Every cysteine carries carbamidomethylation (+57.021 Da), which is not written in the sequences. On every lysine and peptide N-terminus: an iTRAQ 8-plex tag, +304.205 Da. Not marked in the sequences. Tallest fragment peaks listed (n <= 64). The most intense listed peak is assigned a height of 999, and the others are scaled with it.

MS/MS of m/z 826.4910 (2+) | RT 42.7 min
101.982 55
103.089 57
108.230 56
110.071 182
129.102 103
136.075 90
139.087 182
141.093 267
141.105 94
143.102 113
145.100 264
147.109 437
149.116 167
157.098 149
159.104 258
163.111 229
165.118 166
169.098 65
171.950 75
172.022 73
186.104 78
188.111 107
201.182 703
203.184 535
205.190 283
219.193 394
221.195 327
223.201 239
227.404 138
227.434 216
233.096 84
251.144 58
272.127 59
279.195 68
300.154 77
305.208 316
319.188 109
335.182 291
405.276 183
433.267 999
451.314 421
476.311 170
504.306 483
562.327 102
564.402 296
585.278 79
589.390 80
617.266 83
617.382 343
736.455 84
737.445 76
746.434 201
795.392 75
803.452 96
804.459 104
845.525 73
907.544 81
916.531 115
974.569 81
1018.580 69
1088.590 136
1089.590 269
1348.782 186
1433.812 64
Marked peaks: 433.27: b1 | 504.31: b2 | 451.31: y1 | 617.38: b3 | 564.40: y2 | 746.43: b4 | 405.28: a1 | 476.31: a2 | 1088.59: b8 | 916.53: b6 | 803.45: b5 | 736.46: y4 | 589.39: a3 | 300.15: internal LEG | 1018.58: y7-NH3
Assignment: QALEGLGDLK
Chance of being right: 0.99
Molecular formula: C59[13C]14H126N18[15N]2O22; Matched intensity: 31%; Cleavages seen: 8 of 9; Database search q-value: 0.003; Neutral mass: 1650.967 Da

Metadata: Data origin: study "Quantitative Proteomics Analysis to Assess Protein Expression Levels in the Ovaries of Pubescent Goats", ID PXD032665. Origin (species): Capra hircus. Sample conditions: strain: Anhui white goat; material: ovary; itraq mix: prepubertal and pubertal ovaries. Protease used: trypsin. The instrument used was Q Exactive HF.